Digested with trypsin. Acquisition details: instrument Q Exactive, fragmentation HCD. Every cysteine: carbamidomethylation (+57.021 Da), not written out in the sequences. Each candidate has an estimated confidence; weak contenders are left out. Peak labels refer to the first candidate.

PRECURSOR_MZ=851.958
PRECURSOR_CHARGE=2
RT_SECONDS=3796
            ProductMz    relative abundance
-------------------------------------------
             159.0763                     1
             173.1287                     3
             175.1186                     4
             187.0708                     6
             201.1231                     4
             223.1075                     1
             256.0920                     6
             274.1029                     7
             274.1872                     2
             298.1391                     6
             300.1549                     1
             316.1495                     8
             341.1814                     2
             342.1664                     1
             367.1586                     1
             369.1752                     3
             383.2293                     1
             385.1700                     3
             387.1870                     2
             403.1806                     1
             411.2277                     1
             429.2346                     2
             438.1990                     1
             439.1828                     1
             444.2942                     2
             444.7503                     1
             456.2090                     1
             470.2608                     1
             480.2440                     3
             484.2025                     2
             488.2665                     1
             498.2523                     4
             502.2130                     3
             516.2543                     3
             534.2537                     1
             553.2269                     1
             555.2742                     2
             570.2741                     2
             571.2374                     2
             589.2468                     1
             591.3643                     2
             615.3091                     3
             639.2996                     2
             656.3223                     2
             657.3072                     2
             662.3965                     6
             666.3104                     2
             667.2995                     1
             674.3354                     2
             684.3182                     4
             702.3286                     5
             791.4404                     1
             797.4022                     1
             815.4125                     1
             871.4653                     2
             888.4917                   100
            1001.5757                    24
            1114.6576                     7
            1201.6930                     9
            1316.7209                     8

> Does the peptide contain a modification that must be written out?
Negative.

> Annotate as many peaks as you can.
159.0763 = a2, 173.1287 = int SL-CO, 175.1186 = y1, 187.0708 = b2, 201.1231 = int SL, 256.0920 = b3-H2O, 274.1029 = b3, 274.1872 = y2, 298.1391 = int PEA, 316.1495 = int SLD, 369.1752 = b4-H2O, 387.1870 = b4, 403.1806 = int SLDS, 429.2346 = int LDSL, 444.2942 = y4, 444.7503 = y8²⁺, 484.2025 = b5-H2O, 502.2130 = b5, 571.2374 = b6-H2O, 589.2468 = b6, 591.3643 = y5, 615.3091 = int PEAFAV, 662.3965 = y6, 674.3354 = a7, 684.3182 = b7-H2O, 702.3286 = b7, 791.4404 = y7, 797.4022 = b8-H2O, 815.4125 = b8, 871.4653 = y8-NH3, 888.4917 = y8, 1001.5757 = y9, 1114.6576 = y10, 1201.6930 = y11, 1316.7209 = y12

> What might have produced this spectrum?
GESLDSLIPEAFAVVR
Estimated probability: 0.99

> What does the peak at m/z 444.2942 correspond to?
m/z 444.2942 is y4: the last 4 residues (AVVR), charge 1+.